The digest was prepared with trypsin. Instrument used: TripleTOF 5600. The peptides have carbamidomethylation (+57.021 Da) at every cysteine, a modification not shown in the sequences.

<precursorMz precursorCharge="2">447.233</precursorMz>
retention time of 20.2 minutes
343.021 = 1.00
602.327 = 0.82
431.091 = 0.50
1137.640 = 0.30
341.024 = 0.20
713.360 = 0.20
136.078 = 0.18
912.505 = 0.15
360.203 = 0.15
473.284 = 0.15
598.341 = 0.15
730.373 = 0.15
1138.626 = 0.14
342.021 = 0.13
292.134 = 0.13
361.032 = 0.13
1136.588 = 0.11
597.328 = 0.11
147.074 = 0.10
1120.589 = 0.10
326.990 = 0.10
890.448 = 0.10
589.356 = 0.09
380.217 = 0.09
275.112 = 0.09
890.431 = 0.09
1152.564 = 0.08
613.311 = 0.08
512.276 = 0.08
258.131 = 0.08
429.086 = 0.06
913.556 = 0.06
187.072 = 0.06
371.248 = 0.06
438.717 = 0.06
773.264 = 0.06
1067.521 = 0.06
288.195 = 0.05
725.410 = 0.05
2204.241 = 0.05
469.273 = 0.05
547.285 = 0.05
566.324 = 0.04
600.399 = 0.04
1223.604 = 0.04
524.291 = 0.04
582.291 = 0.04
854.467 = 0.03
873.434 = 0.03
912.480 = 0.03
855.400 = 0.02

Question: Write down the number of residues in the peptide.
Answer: 7 amino acid residues.

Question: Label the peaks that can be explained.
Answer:
m/z 136.078: immonium Y
m/z 292.134: b2
m/z 360.203: y3
m/z 438.717: prec-NH3(2+)
m/z 473.284: y4
m/z 602.327: y5
m/z 713.360: y6-NH3
m/z 730.373: y6

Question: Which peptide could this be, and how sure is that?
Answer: YQELANR
How sure: 0.95

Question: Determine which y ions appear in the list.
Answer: y3, y4, y5 and y6.

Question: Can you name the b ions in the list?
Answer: b2.

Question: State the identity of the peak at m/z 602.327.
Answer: The peak at m/z 602.327 is assigned to y5, which represents the last 5 residues (ELANR), charge 1+.

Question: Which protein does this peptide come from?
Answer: Phospho-2-dehydro-3-deoxyheptonate aldolase 1, chloroplastic (DHS1, P29976), residues 269 to 275 (other genes whose proteins hold it: 2).